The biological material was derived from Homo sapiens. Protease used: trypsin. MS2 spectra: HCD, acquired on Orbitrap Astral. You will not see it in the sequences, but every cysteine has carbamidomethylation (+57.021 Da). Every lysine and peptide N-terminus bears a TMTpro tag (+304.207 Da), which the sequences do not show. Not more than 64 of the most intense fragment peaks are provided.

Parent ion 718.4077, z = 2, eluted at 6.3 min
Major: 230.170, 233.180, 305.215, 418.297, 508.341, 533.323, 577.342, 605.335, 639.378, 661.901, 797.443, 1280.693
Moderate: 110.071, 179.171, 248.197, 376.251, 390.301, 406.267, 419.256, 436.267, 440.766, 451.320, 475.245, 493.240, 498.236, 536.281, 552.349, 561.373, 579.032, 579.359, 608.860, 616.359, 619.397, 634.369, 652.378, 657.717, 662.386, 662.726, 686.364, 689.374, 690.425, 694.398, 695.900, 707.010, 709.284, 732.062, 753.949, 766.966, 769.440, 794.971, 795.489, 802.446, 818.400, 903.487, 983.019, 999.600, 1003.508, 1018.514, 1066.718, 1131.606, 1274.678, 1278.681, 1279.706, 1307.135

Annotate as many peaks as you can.
451.320  y1 +K
508.341  y2 +G
639.378  y3 +M
802.446  y4 +Y
903.487  y5 +T
1018.514  y6 +D
418.297  b1 +L
533.323  b2 +D
634.369  b3 +T
797.443  b4 +Y
616.359  b3-H2O
390.301  a1
769.440  a4
305.215  intact tag

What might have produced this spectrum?
LDTYMGK [99%]

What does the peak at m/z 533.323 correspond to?
The ion b2 gives the peak at m/z 533.323; it corresponds to the first 2 residues (LD), charge 1+.

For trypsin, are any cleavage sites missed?
There are none.